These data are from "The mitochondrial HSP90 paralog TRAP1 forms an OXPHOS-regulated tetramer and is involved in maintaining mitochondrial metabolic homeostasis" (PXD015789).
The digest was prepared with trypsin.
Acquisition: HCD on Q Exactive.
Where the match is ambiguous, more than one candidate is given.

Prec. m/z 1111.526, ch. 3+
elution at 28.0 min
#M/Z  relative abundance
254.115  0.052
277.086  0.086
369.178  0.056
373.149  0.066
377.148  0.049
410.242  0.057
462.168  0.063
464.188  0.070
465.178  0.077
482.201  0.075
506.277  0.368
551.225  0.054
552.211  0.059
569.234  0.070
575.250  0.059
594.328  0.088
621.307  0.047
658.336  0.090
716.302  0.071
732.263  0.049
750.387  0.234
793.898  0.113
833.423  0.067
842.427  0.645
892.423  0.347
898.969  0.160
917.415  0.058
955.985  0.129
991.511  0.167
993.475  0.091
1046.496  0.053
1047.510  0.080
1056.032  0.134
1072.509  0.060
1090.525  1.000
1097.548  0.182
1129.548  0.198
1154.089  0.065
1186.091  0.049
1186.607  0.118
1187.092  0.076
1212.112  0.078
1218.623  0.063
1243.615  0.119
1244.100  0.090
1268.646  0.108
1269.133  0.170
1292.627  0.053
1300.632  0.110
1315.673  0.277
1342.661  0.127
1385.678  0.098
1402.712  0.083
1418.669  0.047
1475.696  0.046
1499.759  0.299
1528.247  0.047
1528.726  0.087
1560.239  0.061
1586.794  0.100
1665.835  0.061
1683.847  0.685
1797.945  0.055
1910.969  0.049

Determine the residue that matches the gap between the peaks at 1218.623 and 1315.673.
The step is 97.050; proline (P) has residue mass 97.053 and matches it.

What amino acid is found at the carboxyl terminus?
R, arginine.

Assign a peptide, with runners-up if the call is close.
NVGNNSFNDIM(+15.99)EANLPSPSPKPTPSSDMTVR
Certainty: high, 99%

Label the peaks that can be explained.
b3-NH3	254.115
int. M(+15.99)E	277.086
int. PSPS	369.178
int. GNNS	373.149
int. FND	377.148
int. PSPK	410.242
int. M(+15.99)EAN	462.168
b5-NH3	482.201
y4	506.277
b6-NH3	569.234
int. PSPSPK	594.328
y5	621.307
y12++	658.336
b7-NH3	716.302
y14++	750.387
y15++	793.898
y16-H2O++	833.423
y16++	842.427
y8	892.423
y17++	898.969
y18++	955.985
y19++	991.511
y9	993.475
y20-NH3++	1047.510
y20++	1056.032
y10-H2O	1072.509
y10	1090.525
y21-CH4SO++	1097.548
y21++	1129.548
y22-CH4SO++	1154.089
y22++	1186.091
y11	1218.623
y23++	1243.615
y24++	1300.632
y12	1315.673
y13-NH3	1385.678
y13	1402.712
y14	1499.759
y29++	1560.239
y15	1586.794
y16-H2O	1665.835
y16	1683.847
y18	1910.969

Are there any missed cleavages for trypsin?
The peptide contains none.

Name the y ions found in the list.
y4, y5, y8, y9, y10, y11, y12, y13, y14, y15, y16, y17, y18, y19, y20, y21, y22, y23, y24 and y29.